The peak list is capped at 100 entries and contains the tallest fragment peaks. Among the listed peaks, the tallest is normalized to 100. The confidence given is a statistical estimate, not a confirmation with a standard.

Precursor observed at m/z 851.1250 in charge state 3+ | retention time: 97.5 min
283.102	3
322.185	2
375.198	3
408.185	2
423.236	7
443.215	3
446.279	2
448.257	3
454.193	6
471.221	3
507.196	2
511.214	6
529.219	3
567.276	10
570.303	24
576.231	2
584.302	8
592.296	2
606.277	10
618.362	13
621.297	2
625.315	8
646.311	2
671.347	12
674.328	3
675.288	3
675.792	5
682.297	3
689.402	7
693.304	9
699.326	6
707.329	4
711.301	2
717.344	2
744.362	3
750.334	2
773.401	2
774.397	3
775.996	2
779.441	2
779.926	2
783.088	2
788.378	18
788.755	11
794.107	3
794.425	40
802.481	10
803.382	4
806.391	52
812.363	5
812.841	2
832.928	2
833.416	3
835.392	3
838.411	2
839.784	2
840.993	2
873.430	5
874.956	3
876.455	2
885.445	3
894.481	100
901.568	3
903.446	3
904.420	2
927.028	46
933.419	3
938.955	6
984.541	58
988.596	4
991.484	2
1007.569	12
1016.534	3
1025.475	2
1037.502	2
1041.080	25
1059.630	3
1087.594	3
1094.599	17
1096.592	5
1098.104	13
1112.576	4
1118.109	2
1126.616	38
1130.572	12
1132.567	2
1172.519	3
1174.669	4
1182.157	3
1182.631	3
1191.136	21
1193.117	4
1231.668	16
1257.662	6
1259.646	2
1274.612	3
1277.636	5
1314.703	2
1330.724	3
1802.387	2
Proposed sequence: AVQ[Deamidated]GNLDPVVLLTTEEALAGEVRR 0.90
Chemical formula: C110H187N31O38 | Calculated mass: 2550.3653 Da | Precursor error: -4.8 ppm | Explained intensity: 37% | Backbone bonds with an ion: 7 of 23
What each peak is:
- int(EEAL), 443.22
- b5-NH3, 454.19
- b5, 471.22
- b6-NH3, 567.28
- b6, 584.30
- b7-NH3, 682.30
- b7, 699.33
- y14 2+, 779.44
- y22 3+, 794.43
- y17 2+, 927.03
- y18 2+, 984.54
- y19 2+, 1041.08
- y20 2+, 1098.10
- y10-NH3, 1112.58
- y21-NH3 2+, 1118.11
- y21 2+, 1126.62
- y22-NH3 2+, 1182.63
- y22 2+, 1191.14
- y23-H2O 2+, 1231.67

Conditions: Digestion: trypsin. The measurements used LTQ Orbitrap Velos as the mass spectrometer and CID for fragmentation.